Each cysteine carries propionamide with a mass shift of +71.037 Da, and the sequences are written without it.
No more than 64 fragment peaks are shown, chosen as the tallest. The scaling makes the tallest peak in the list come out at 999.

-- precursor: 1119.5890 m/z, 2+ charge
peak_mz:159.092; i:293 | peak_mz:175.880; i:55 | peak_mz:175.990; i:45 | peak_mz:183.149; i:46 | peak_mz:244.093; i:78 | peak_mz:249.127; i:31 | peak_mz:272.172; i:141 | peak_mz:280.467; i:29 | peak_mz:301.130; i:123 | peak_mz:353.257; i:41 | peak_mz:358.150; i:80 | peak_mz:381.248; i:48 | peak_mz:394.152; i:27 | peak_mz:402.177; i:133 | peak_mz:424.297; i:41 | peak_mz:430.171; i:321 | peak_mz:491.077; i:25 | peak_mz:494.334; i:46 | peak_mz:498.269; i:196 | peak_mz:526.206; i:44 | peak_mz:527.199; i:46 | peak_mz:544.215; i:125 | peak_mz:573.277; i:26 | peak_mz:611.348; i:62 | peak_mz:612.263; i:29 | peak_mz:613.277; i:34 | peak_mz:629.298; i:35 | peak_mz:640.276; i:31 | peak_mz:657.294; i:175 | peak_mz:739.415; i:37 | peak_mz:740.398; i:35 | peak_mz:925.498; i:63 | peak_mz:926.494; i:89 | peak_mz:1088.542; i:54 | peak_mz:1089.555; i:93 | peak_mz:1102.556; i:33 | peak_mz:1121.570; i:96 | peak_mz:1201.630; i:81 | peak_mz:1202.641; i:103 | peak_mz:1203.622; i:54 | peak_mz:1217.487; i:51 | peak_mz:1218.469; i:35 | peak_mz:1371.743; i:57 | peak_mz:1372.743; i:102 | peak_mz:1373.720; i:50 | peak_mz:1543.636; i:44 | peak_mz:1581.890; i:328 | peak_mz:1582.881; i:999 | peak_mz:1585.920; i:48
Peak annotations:
y2 +PR 272.172
y4 +PE 498.269
y5 +L 611.348
y6 +Q 739.415
y7 +W 925.498
y8 +Y 1088.542
y9 +L 1201.630
y11 +GL 1371.743
y13 +PI 1581.890
b3 +[+27.9949]-SAG 244.093
b4 +W 430.171
b5 +N 544.215
b6 +I 657.294
b5-H2O 526.206
b6-NH3 640.276
a4 402.177
internal-WN 301.130
internal-GWN 358.150
internal-IPIG 381.248
internal-PIGLL 494.334
immonium W 159.092
y9+i 1202.641
Hits:
* [+27.9949]-SAGWNIPIGLLYWQLPEPR	90%
Molecular formula: C107H156N26O27
Precursor error: +0.1 ppm
Bond coverage: 12 of 18
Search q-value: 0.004

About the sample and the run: Enzyme used for proteolysis: trypsin. MS instrument: Orbitrap Exploris 240 | fragmentation: HCD.